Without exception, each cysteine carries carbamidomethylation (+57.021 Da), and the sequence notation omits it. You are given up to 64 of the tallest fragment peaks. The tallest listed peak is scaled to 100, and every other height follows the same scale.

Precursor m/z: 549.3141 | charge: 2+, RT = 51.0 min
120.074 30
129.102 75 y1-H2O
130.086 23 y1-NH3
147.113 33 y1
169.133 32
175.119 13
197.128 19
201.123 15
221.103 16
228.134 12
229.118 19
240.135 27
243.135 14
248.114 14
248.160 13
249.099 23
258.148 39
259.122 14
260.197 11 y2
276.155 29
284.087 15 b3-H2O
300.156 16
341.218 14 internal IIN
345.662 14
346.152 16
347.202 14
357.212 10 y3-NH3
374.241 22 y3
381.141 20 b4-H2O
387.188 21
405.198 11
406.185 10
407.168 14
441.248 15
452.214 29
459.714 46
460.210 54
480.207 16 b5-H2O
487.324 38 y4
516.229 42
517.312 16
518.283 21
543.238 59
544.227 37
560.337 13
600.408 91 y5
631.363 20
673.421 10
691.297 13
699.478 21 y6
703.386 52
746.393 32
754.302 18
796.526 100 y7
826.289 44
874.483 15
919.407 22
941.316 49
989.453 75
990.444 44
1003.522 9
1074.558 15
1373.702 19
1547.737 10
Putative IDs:
#1 EGDPVIINIK: 99%
Modifications: none
Chemical formula: C49H84N12O16
Mass error: +0.7 ppm
Bonds covered: 7 of 9
Protein's organism: Plasmodium falciparum
Measured neutral mass: 1096.614 Da
Order not fixed by the main ion series: E1-D3

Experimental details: The sample is from Plasmodium falciparum 3D7. Sample conditions: strain: 3D7; material: schizont-stage parasites (saponin-lysed infected erythrocytes); treatment: vehicle (DMSO); time: 11 hours labelling, 34 to 45 hours post-invasion; medium: RPMI 1640 with Albumax II; extract: YnMyr-labelled proteins, neutravidin enriched. The proteins had been digested by trypsin. Instrument: Q Exactive.